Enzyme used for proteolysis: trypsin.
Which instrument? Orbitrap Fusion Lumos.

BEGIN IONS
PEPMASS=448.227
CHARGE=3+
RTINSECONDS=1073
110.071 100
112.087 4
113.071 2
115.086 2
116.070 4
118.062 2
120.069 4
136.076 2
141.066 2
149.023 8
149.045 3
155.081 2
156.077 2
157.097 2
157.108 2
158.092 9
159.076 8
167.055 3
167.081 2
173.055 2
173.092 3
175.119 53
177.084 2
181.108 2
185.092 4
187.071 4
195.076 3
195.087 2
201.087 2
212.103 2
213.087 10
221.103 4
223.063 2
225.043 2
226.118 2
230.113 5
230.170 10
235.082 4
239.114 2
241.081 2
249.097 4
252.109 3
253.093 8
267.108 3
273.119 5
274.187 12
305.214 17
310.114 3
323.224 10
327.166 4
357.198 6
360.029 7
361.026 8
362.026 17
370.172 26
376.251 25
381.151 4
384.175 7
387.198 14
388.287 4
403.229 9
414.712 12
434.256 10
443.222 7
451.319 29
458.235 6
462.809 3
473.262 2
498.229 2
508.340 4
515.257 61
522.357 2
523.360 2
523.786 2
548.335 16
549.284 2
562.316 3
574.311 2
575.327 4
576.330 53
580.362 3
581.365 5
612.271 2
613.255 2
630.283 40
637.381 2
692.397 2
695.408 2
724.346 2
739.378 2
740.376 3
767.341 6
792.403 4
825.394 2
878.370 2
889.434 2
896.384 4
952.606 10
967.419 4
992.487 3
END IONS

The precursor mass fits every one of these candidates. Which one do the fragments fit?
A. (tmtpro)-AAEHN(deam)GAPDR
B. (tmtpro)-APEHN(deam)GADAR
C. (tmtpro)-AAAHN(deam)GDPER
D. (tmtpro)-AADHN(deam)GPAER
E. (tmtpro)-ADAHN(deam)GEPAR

A

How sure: firm, 99%
Interpreted peaks:
* 110.071 = immonium H
* 112.087 = immonium R-NH3
* 157.108 = y1-H2O
* 158.092 = y1-NH3
* 173.055 = int. N(deam)G
* 173.092 = int. AE-CO
* 175.119 = y1
* 185.092 = int. PD-CO
* 201.087 = int. AE
* 213.087 = int. PD
* 226.118 = int. GAP
* 239.114 = int. EH-CO
* 249.097 = int. EH-H2O
* 253.093 = int. HN(deam)
* 267.108 = int. EH
* 273.119 = y2-NH3
* 305.214 = intact tag
* 310.114 = int. HN(deam)G
* 357.198 = b4(2+)
* 370.172 = y3-NH3
* 376.251 = b1
* 381.151 = int. HN(deam)GA
* 384.175 = y7(2+)
* 387.198 = y3
* 414.712 = b5(2+)
* 443.222 = b6(2+)
* 458.235 = y4
* 498.229 = y5-NH3
* 515.257 = y5
* 548.335 = a3
* 576.330 = b3
* 612.271 = y6-H2O
* 613.255 = y6-NH3
* 630.283 = y6
* 767.341 = y7
* 878.370 = y8-H2O
* 896.384 = y8
* 967.419 = y9